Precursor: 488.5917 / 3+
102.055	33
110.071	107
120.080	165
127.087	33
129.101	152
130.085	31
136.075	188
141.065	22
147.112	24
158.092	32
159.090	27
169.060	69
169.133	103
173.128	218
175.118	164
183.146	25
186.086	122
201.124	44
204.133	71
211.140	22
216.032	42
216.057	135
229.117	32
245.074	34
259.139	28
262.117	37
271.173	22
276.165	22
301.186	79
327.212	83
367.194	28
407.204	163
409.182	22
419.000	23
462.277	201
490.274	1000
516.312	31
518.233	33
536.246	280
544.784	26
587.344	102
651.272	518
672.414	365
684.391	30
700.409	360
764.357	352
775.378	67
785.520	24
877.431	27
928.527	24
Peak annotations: 175.12 (y1 +R), 276.17 (y2 +T), 407.20 (y3 +M), 536.25 (y4 +E), 651.27 (y5 +D), 764.36 (y6 +L), 877.43 (y7 +L), 327.21 (b3 +RLG), 490.27 (b4 +Y), 700.41 (b6 +PL), 928.53 (b8 +LD), 158.09 (y1-NH3), 259.14 (y2-NH3), 518.23 (y4-H2O), 127.09 (b2-NH3^2), 462.28 (a4), 672.41 (a6), 201.12 (int(LD-CO)), 229.12 (int(LD)), 245.07 (int(DE)), 102.06 (imm(E)), 136.08 (imm(Y))
Putative IDs:
1) RLGYPLLDEMTR 99%
Modified residues: none | Theoretical neutral mass: 1462.7602 Da | Share of listed intensity explained: 69% | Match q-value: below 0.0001 | From protein: Glycine--tRNA ligase alpha subunit (glyQ, Q8CWY6) | Protein's organism: Streptococcus mutans | Residues whose order the peaks leave open: R1-G3

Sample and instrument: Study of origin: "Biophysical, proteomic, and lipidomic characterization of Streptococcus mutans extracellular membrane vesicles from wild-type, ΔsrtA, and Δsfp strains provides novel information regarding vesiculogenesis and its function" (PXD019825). Sample from Streptococcus mutans serotype C. Bligh and Dyer protein extraction, trypsin/Lys-C digestion, nanoLC on C18 with a 260 min gradient, Q Exactive HF Orbitrap, label-free, data-dependent acquisition. Sample details: material: cytoplasmic membrane; medium: Terleckyj defined medium; genotype: srtA deletion. Protein cleavage by trypsin. Instrument used: Q Exactive HF.